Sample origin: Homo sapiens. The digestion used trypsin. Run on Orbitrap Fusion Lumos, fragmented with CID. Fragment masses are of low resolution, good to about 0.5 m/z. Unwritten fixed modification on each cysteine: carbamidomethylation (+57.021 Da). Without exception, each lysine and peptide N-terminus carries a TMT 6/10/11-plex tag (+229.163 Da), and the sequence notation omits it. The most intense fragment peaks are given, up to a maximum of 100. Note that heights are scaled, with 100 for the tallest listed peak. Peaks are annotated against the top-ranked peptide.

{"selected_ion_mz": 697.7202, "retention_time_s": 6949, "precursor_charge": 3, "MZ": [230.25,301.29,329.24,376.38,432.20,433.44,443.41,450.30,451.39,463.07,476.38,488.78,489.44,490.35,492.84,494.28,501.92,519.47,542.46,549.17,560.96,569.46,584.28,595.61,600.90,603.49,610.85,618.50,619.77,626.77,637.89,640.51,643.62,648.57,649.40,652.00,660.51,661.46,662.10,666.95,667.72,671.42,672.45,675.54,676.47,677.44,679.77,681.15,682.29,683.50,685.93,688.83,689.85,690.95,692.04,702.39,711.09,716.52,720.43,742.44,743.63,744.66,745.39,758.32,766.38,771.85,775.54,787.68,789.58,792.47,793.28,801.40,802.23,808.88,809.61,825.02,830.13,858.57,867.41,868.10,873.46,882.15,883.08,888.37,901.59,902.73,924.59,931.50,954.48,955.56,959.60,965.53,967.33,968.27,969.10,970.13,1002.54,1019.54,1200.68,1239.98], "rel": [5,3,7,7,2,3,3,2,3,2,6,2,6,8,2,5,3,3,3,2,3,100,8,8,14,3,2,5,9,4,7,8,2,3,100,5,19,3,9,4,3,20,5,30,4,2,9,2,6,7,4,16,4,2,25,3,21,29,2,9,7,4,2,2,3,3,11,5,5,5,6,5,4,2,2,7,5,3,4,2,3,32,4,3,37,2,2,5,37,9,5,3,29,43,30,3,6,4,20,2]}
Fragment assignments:
376.38 y1
490.35 y3
603.49 y4
660.51 y5
924.59 y7
569.46 y9++
675.54 y11++
711.09 y12++
775.54 y13++
825.02 y14++
882.15 y15++
329.24 b1
542.46 b3
671.42 b4
742.44 b5
954.48 b7
716.52 b11++
301.29 a1
692.04 precursor-H2O+++
661.46 y5 isotope
672.45 b4 isotope
955.56 b7 isotope
Plausible peptides: {"VNVEAPDVNLEGLGGK with a sodium ion in place of a proton (+21.982 Da); the site is not settled": 0.90}
Source protein: Neuroblast differentiation-associated protein AHNAK (AHNAK, Q09666)
Neutral mass: 2090.139 Da